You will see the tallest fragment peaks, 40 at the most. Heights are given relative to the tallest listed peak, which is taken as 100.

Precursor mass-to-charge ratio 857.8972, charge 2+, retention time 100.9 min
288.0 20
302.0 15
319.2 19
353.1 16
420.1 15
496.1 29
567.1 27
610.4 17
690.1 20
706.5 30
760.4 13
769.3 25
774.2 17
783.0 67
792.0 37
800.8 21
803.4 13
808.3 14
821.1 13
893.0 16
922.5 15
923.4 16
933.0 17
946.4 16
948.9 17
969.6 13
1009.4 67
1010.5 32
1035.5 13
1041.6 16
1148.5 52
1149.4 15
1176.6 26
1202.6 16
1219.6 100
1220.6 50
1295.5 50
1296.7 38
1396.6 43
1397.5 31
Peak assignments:
y2 319.2
y3 420.1
y4 567.1
y6 808.3
y7 922.5
y8 1009.4
y10 1219.6
y10 2+ 610.4
y13 2+ 800.8
b4 496.1
b9 1035.5
b10 1148.5
b11 1295.5
b12 1396.6
b13 2+ 792.0
y2-NH3 302.0
y10-NH3 1202.6
y8 M+1 1010.5
b10 M+1 1149.4
y10 M+1 1220.6
b11 M+1 1296.7
b12 M+1 1397.5
Sequence: DYGC(cam)PISNKIFTWN, probability 99%
Modifications: carbamidomethylation on C4; Chemical formula: C78H111N19O23S; Theoretical neutral mass: 1713.7821 Da; Matched intensity: 66%; Bonds covered: 10 of 13; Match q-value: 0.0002; Neutral mass: 1713.780 Da

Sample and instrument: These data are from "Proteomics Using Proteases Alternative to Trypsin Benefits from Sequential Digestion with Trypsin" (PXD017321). The sample derives from Schizosaccharomyces pombe OY26. Recorded for this sample: strain: oy26; material: whole cell lysate; extract: in-gel digest with AspN. The proteins underwent Asp-N digestion. These are CID spectra acquired on LTQ Orbitrap Elite. Fragments were measured at unit resolution, so match them within 0.5 m/z.